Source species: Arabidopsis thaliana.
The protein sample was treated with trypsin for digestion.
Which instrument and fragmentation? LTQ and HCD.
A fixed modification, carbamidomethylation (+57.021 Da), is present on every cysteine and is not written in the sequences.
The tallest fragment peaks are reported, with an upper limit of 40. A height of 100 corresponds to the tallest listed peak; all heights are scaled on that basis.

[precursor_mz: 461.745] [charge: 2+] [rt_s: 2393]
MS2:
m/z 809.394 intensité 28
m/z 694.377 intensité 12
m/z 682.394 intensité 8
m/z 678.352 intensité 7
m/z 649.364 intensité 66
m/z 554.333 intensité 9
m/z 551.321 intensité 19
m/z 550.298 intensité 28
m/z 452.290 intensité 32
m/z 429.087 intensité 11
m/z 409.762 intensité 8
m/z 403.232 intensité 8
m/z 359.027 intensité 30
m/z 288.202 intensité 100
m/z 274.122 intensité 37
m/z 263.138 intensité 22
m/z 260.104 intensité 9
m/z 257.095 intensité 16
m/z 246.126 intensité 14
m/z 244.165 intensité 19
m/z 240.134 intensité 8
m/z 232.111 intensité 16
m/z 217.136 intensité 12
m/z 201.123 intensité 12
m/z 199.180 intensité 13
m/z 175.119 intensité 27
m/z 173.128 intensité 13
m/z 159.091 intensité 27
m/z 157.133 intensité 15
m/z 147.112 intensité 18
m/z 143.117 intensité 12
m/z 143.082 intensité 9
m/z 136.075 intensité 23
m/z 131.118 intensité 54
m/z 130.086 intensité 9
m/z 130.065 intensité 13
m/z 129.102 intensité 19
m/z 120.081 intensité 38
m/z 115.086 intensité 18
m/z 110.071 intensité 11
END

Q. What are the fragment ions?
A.
- y1 +R, 175.119
- y2 +L, 288.202
- y3 +D, 403.232
- y4 +F, 550.298
- y5 +V, 649.364
- y6 +C, 809.394
- b2 +LC, 274.122
- a2, 246.126
- internal CV-CO, 232.111
- internal CV, 260.104
- imm(F), 120.081

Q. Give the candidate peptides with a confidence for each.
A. LCVFDLR
Confidence in the match: good
Not ruled out: ICVFDIR (speculative)
These differ only by I and L, which have the same mass.

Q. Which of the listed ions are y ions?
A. y1, y2, y3, y4, y5 and y6.

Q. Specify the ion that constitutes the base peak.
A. Assignment for m/z 288.202: y2, i.e. the last 2 residues (LR), charge 1+.

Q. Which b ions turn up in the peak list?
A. b2.